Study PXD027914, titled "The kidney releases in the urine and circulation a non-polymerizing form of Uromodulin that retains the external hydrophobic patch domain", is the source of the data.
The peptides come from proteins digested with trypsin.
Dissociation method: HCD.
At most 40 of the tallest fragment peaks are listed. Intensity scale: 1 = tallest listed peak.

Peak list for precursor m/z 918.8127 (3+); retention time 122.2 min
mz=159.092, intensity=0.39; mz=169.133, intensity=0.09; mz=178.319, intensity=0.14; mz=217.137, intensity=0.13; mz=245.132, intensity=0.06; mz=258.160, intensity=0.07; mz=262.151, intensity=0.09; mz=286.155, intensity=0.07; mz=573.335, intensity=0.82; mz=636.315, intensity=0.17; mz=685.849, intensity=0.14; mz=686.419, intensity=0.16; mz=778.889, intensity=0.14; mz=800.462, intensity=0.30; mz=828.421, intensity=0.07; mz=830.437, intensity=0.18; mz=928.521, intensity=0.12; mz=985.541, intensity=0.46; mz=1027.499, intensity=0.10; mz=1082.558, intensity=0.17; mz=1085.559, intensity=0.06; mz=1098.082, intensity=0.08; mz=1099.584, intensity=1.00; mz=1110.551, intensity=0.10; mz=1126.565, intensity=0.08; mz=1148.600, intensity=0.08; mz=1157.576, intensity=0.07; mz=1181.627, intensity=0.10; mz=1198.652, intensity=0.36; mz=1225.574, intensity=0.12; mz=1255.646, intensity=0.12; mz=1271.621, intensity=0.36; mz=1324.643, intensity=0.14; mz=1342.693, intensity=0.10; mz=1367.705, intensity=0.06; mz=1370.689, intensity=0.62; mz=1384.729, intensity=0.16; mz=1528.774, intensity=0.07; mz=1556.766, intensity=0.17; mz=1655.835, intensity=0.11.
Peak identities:
mz,ion
262.151,y2
573.335,y5
686.419,y6
800.462,y7
928.521,y8
985.541,y9
1099.584,y10
1198.652,y11
1384.729,y12
1255.646,y23^2
245.132,b2
830.437,b7
1085.559,b10
1271.621,b12
636.315,b12^2
1370.689,b13
685.849,b13^2
1556.766,b14
778.889,b14^2
1655.835,b15
828.421,b15^2
1082.558,y10-NH3
1181.627,y11-NH3
1367.705,y12-NH3
217.137,a2
1342.693,a13
1528.774,a14
258.160,internal VW-CO
286.155,internal VW
159.092,imm. W
Candidate: LMGMQLRPSAGEVWVNGQNLPTLSR
Conf.: secure
Modified residues: none | Calculated monoisotopic mass: 2753.4105 Da | Precursor error: +2.1 ppm | Matched intensity: 87% | Bond coverage: 13 of 24 | Stretches of unproven order: L1-M2, G3-R7, P8-A10, G11-E12, P21-L23, S24-R25